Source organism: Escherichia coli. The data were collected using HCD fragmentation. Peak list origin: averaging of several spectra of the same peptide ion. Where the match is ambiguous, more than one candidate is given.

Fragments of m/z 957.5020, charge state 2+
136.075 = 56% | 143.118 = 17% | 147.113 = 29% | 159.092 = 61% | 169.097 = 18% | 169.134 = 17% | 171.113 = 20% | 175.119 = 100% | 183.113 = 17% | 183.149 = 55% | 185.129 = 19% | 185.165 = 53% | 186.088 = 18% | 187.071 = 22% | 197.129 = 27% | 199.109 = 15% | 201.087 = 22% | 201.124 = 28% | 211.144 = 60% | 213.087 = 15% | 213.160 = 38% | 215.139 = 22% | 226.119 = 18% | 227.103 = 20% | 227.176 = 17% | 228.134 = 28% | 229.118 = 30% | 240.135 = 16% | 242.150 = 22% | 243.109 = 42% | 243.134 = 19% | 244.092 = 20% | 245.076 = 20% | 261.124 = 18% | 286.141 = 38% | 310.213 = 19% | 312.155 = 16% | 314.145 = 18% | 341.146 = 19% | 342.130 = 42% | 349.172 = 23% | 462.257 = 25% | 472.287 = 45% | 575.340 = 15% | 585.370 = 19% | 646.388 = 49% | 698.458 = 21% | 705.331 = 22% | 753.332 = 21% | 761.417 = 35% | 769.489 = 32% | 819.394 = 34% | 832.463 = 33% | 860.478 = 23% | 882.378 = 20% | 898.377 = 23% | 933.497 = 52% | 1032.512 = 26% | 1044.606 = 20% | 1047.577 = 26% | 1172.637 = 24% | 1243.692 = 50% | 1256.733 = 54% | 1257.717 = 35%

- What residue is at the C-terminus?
  K, lysine.

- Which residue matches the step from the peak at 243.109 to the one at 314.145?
  The distance between the peaks is 71.036, which fits the residue mass of alanine (A), 71.037.

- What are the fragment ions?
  {"y1 +K": 147.113, "y3 +SD": 349.172, "y4 +L": 462.257, "y5 +L": 575.340, "y6 +W": 761.417, "y7 +V": 860.478, "y9 +AI": 1044.606, "y11 +AQ": 1243.692, "b3 +GGQ": 243.109, "b4 +A": 314.145, "W immonium": 159.092}

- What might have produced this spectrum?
  GGQAEEVAQAIVWLLSDK
Confidence: confident, 99%

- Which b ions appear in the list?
  b3 and b4.